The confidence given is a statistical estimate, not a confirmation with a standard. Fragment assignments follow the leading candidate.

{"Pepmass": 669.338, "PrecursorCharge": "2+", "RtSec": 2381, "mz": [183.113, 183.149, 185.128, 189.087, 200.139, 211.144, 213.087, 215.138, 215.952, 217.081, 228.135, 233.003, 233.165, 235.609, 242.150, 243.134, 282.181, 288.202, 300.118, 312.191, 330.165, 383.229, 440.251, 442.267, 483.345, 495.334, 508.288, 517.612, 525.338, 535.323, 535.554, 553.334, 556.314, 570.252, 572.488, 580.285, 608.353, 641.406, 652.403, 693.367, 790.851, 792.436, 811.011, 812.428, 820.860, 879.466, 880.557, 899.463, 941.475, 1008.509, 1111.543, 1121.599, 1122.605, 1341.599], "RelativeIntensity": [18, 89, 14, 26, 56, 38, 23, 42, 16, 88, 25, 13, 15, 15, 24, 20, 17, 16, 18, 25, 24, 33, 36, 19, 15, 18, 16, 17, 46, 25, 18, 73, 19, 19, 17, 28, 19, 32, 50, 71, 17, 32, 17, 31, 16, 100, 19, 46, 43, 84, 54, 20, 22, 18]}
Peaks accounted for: 879.466 = y_7, 217.081 = b_2, 1008.509 = y_8, 693.367 = y_5, 792.436 = y_6, 580.285 = y_4, 189.087 = a_2, 330.165 = b_3, 1122.605 = y_9 M+1, 1121.599 = y_9
Hits:
* SEIESVLQNYR (confidence 99%)
Mods: none
Theoretical neutral mass: 1336.6623 Da
Cleavages seen: 6 of 10
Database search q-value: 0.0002
Protein's organism: Chlorobaculum tepidum

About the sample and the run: Derived from Chlorobaculum tepidum TLS. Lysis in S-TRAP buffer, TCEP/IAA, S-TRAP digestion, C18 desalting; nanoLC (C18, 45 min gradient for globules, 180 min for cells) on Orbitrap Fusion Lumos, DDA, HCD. The sample: material: extracellular sulfur globules; time: 20 hours post incubation. The enzyme used for digestion was trypsin. How were the ions fragmented? By HCD.